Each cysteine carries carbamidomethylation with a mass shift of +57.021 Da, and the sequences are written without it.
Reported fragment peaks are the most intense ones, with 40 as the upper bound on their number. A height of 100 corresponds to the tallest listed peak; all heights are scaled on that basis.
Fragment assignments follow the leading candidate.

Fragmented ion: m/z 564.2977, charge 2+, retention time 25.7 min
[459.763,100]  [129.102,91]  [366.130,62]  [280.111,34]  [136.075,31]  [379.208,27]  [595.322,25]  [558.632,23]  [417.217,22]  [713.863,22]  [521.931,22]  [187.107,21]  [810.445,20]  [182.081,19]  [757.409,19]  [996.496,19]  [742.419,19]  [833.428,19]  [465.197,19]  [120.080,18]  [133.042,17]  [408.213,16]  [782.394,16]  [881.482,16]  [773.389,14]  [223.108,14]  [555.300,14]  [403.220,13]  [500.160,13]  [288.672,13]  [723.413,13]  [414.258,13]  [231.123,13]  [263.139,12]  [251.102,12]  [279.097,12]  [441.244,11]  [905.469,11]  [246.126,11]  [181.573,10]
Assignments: none made
Top candidate: no reliable match
Observed mass: 1126.581 Da

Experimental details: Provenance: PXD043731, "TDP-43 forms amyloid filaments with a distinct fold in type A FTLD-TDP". Sample organism: Homo sapiens. The protease used was chymotrypsin. Recorded with HCD fragmentation (instrument: Orbitrap Eclipse).